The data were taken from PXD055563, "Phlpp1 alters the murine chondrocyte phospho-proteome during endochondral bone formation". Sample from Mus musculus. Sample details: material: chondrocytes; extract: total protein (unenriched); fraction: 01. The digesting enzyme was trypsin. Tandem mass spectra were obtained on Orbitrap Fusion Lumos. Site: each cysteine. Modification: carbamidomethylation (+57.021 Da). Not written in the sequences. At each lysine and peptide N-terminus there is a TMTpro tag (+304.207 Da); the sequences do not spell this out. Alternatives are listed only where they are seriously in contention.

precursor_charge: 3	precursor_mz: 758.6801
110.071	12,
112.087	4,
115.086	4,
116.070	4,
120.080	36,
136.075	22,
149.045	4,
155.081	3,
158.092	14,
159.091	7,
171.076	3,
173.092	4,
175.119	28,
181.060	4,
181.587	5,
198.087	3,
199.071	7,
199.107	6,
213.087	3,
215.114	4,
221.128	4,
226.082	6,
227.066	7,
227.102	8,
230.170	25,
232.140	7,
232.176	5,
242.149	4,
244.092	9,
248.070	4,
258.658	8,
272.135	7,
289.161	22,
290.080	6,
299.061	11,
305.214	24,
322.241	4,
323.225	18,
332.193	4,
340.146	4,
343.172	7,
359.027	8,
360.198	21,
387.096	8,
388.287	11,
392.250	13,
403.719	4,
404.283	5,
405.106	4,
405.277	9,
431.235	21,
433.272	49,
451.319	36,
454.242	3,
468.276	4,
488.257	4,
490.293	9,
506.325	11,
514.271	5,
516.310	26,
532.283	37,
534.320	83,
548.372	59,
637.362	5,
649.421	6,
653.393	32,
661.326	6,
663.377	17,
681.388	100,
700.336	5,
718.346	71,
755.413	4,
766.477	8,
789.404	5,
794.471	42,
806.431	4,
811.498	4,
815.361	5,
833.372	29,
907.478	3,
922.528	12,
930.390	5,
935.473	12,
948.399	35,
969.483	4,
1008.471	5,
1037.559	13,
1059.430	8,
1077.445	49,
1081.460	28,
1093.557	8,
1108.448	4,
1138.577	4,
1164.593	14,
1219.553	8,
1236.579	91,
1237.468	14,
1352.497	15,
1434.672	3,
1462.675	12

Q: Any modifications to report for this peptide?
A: No modification to report.

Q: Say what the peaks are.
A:
* 175.119 = y1 +R
* 232.140 = y2 +G
* 289.161 = y3 +G
* 360.198 = y4 +A
* 431.235 = y5 +A
* 532.283 = y6 +T
* 661.326 = y7 +E
* 718.346 = y8 +G
* 833.372 = y9 +D
* 948.399 = y10 +D
* 1077.445 = y11 +E
* 1237.468 = y12 +C
* 1352.497 = y13 +D
* 433.272 = b1 +Q
* 534.320 = b2 +T
* 681.388 = b3 +F
* 794.471 = b4 +L
* 922.528 = b5 +Q
* 1037.559 = b6 +D
* 158.092 = y1-17
* 215.114 = y2-17
* 272.135 = y3-17
* 343.172 = y4-17
* 514.271 = y6-18
* 700.336 = y8-18
* 815.361 = y9-18
* 930.390 = y10-18
* 1059.430 = y11-18
* 516.310 = b2-18
* 663.377 = b3-18
* 405.277 = a1
* 506.325 = a2
* 653.393 = a3
* 766.477 = a4
* 155.081 = int. TA-18
* 173.092 = int. TA
* 242.149 = int. LQ
* 244.092 = int. QD
* 290.080 = int. CE
* 387.096 = int. DCE-18
* 405.106 = int. DCE
* 112.087 = imm R-17
* 120.080 = imm F
* 305.214 = intact tag

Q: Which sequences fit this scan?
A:
1. QTFLQDCEDDGETAAGGR (99%)

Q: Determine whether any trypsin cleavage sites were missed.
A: Count: 0.

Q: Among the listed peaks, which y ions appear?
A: y1, y2, y3, y4, y5, y6, y7, y8, y9, y10, y11, y12 and y13.

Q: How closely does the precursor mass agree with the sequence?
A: Compared with the calculated m/z (758.6803), the error amounts to -0.3 ppm.

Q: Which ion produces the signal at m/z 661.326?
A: The peak at m/z 661.326 comes from y7, that is, the last 7 residues (ETAAGGR), charge 1+.